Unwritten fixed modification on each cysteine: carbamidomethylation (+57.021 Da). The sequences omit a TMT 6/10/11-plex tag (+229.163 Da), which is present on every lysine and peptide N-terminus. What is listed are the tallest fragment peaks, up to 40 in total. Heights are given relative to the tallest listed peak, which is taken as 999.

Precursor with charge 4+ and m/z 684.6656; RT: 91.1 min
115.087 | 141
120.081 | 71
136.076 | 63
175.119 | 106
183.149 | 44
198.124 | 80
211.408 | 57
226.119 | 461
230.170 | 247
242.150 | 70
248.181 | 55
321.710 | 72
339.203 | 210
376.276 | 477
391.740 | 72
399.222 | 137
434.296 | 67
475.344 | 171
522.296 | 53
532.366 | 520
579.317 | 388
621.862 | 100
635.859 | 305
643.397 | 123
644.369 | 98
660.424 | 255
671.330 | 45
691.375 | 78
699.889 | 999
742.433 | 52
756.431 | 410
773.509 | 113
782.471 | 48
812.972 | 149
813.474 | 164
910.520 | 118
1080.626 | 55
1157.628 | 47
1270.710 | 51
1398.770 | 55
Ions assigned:
m/z 699.889: b10^2+
m/z 532.366: y3
m/z 376.276: y1
m/z 226.119: PQ internal
m/z 756.431: b11^2+
m/z 579.317: b8^2+
m/z 635.859: b9^2+
m/z 660.424: y4
m/z 230.170: intact tag
m/z 339.203: LPQ internal
m/z 475.344: y2
m/z 813.474: b12^2+ isotope
m/z 812.972: b12^2+
m/z 643.397: y4-NH3
m/z 773.509: y5
m/z 198.124: PQ-CO internal
m/z 691.375: b10-NH3^2+
m/z 391.740: b5^2+
m/z 120.081: imm F
m/z 242.150: LQ internal
m/z 1398.770: b10
m/z 522.296: b7^2+
m/z 1270.710: b9
m/z 782.471: b5
m/z 1157.628: b8
Peptide: IRAPDFNNLQILPQLLQGVK 0.99
Error: +2.5 ppm
Intensity explained: 82%
Bonds covered: 12 of 19
Source protein: NAD(P)H-quinone oxidoreductase subunit H (ndhH, Q31ME6)
Organism: Synechococcus elongatus
Neutral mass: 2734.633 Da
Order taken from the database: I1-D5, F6-N7, P13-L15

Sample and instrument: The material is from Synechococcus elongatus PCC 7942 = FACHB-805. Sample conditions: strain: PCC 7942. Peptides were generated by digestion with trypsin. The instrument in this experiment was Q Exactive HF.